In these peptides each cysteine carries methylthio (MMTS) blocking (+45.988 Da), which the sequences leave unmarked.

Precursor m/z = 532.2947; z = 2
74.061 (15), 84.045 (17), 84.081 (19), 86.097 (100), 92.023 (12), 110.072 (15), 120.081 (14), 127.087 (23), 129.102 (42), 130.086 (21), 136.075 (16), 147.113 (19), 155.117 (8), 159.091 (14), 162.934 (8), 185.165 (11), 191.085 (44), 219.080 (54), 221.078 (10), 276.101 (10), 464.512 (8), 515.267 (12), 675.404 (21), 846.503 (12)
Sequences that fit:
1. M(ox)AGLSIQSLK (confidence 90%)
Modified residues: oxidation on M1
Chemical formula: C45H82N12O15S
Precursor error: +0.5 ppm
Intensity explained: 66%
Backbone bonds with an ion: 4 of 9
Source protein: Putative mitochondrial NADH dehydrogenase (Ubiquinone) 1 alpha subcomplex (Q0PXZ1)
Organism: Diaphorina citri
Neutral mass: 1062.575 Da
Stretches of unproven order: M1-A2, S5-L9
Fragment assignments: 147.113 [y1 +K], 675.404 [y6], 219.080 [b2 +M(ox)A], 276.101 [b3 +G], 129.102 [y1-H2O], 130.086 [y1-NH3], 191.085 [a2], 84.045 [Imm-Q-NH3], 84.081 [Imm-K-NH3], 86.097 [Imm-L/I]

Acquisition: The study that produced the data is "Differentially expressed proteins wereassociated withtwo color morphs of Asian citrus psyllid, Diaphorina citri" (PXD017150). This one is from Diaphorina citri. enzyme=trypsin. MS instrument: Q Exactive.